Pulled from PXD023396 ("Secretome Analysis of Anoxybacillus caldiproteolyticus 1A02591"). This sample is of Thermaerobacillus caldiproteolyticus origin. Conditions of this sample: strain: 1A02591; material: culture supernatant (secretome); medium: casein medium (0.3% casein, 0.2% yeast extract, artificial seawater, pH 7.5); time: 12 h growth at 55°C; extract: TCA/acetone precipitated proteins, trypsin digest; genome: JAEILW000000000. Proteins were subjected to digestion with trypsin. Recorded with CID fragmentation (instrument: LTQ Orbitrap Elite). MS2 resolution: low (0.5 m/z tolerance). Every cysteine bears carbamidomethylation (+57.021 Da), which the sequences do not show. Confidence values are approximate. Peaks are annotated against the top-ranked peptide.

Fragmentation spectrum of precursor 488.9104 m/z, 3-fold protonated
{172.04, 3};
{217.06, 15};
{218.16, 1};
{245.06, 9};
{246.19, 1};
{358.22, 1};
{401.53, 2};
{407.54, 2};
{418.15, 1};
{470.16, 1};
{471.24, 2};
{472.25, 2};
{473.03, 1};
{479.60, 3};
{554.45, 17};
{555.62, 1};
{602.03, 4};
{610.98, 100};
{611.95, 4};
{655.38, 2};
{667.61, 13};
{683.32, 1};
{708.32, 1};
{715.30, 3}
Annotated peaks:
y9²⁺	554.45
y10²⁺ +I	610.98
y11²⁺ +I	667.61
b2 +MI	245.06
y3-H2O	471.24
y10-H2O²⁺	602.03
b9-H2O²⁺	479.60
a2	217.06
Proposed peptide: MIIGTDEESKWR [probable, 90%]
Molecular formula: C63H101N17O21S
Bond coverage: 3 of 11
Protein match: Succinyl-diaminopimelate desuccinylase (HNR31_000615, A0A7W0BXB9)
Observed mass: 1463.709 Da
Order not fixed by the main ion series: G4-R12